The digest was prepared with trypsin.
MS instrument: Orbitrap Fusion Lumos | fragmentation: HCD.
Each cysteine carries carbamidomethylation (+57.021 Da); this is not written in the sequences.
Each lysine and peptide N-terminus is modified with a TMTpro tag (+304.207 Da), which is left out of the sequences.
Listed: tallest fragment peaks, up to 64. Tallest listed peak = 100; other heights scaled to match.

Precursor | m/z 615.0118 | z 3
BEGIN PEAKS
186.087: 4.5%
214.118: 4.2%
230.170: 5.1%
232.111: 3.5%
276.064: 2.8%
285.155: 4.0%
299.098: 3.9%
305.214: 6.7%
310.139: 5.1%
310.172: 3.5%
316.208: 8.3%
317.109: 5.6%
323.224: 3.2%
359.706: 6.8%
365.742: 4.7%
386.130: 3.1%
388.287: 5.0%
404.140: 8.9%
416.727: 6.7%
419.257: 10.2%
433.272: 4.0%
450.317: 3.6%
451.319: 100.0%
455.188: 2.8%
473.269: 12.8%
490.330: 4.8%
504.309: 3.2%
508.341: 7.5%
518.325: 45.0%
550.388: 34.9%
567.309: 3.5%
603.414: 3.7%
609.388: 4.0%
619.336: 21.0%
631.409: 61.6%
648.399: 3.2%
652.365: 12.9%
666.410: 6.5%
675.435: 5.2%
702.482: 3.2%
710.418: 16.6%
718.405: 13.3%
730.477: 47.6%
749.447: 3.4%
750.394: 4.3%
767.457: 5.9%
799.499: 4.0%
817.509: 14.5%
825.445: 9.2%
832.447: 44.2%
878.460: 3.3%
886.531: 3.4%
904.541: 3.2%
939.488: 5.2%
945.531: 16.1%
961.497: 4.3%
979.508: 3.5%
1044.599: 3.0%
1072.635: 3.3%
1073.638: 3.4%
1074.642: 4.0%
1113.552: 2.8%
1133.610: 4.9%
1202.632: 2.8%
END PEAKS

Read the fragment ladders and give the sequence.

The precursor, m/z 615.0118 with charge state 3+, has neutral mass 1842.014 Da.

y ladder from the C-terminus, baseline water + proton = 19.018:
y1 451.319: +432.301 = K(+304.21)
y2 550.388: +99.069 = V
y3 710.418: +160.030 = C(+57.02)
y4 825.445: +115.027 = D
y5 939.488: +114.043 = N
y7 1113.552: +174.064 = a mass that would fit S + S
Going from the last y ion to the whole peptide (MH+): 729.47 = unidentified residues

b-ion ladder, read starting at the N-terminus, from a single proton (1.007):
b1 419.257: +418.250 = N with the terminal +304.21
b2 518.325: +99.068 = V
b3 631.409: +113.084 = L/I
b4 730.477: +99.068 = V
b5 817.509: +87.032 = S
b6 904.541: +87.032 = S
b8 1133.610: +229.069 = a gap that could be D + N
Last b ion to whole peptide (MH+, less water): 691.40 = unidentified residues

The match is NVLVSSNDCVK (calculated mass 1842.017 Da). The mass differences alone cannot distinguish L from I.

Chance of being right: 99%
Peak annotations: int DC 276.064, int SND-H2O 299.098, whole tag 305.214, int SND 317.109, int SSND 404.140, b1 419.257, y1 451.319, a2 490.330, b2 518.325, y2 550.388, a3 603.414, b3 631.409, a4 702.482, y3 710.418, b4 730.477, b5-H2O 799.499, b5 817.509, y4 825.445, b6-H2O 886.531, b6 904.541, y5 939.488, y7 1113.552, b8 1133.610